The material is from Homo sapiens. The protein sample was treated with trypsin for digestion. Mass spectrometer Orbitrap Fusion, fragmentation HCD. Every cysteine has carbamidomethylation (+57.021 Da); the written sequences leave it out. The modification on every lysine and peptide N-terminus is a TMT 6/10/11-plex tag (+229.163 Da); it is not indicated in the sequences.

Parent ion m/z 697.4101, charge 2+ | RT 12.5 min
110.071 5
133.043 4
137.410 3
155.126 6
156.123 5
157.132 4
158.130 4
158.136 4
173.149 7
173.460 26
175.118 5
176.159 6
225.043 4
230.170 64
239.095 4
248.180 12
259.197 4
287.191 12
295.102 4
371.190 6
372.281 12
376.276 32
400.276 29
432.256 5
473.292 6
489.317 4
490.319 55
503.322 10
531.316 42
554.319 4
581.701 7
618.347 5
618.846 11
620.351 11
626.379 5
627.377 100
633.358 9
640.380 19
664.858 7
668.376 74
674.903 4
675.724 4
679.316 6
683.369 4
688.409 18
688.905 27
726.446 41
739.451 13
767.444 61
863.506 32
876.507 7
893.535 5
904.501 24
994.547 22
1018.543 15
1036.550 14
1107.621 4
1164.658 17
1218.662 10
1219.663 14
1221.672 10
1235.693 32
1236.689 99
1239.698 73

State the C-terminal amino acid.
The residue is lysine (K).

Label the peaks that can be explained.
{"y1": 376.276, "y2": 490.319, "y3": 627.377, "y4": 726.446, "y5": 863.506, "y5 2+": 432.256, "y6": 994.547, "y7": 1107.621, "y7 2+": 554.319, "b1": 287.191, "b2": 400.276, "b3": 531.316, "b4": 668.376, "b5": 767.444, "b6": 904.501, "b7": 1018.543, "y2-NH3": 473.292, "a1": 259.197, "a2": 372.281, "a3": 503.322, "a4": 640.380, "a5": 739.451, "a6": 876.507, "precursor-H2O 2+": 688.409, "immonium H": 110.071, "intact tag": 230.170, "precursor-H2O 2+ 13C": 688.905}

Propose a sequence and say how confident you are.
GLMHVHNK - 99%

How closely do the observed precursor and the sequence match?
The calculated m/z equals 697.4106; accordingly, the error equals -0.7 ppm.

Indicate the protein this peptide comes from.
Glucosamine-6-phosphate deaminase 2 (GNPDA2, Q8TDQ7), residues 257 to 264.

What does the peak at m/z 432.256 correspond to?
mz=432.256; ion=y5 2+; description=the last 5 residues (HVHNK), charge 2+